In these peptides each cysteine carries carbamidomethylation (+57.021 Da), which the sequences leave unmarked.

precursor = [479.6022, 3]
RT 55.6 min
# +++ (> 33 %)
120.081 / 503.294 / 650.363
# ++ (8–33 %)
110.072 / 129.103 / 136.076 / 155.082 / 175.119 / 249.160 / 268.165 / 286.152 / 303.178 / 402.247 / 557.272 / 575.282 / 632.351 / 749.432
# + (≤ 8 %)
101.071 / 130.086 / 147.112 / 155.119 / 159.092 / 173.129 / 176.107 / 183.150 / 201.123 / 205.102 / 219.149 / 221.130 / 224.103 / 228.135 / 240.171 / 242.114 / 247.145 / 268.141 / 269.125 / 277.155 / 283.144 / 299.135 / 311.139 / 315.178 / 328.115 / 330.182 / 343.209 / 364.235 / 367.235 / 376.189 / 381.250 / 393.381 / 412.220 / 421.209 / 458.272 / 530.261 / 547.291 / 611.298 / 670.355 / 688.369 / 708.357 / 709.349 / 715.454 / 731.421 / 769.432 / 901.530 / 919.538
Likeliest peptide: IYGSPGIVFTVQR (99%)
Intensity explained: 82%
Protein match: LLGL domain-containing protein (A0A5K4FD99)
Order not fixed by the main ion series: I1-Y2, G3-S4
Peak assignments: immonium Q (101.071); immonium F (120.081); immonium Y (136.076); internal PG (155.082); internal TV-CO (173.129); y1 (175.119); internal TV (201.123); internal VF-CO (219.149); internal GSP-H2O (224.103); internal VQ (228.135); internal GSP (242.114); internal VF (247.145); a2 (249.160); internal PGI (268.165); b2 (277.155); y2-NH3 (286.152); internal GSPG (299.135); y2 (303.178); internal PGIV (367.235); y3 (402.247); b4 (421.209); y4 (503.294); a6 (547.291); b6-H2O (557.272); b6 (575.282); y5-H2O (632.351); y5 (650.363); b7-H2O (670.355); b7 (688.369); y6-H2O (731.421); y6 (749.432); b8-H2O (769.432); y8-H2O (901.530); y8 (919.538)

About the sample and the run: Sample organism: Schistosoma mansoni. Adult worms perfused from mice at 45 days, fixed in RNAlater, microdissected; sonicated, RapiGest denaturation, reduction/alkylation, trypsin digestion; nano-LC-MS/MS DDA on Q Exactive HF, Orbitrap Fusion (CID/HCD) or Q Exactive (geLC). Conditions of this sample: material: esophageal fragment; time: adult, 45 days after mouse infection. Enzyme: trypsin.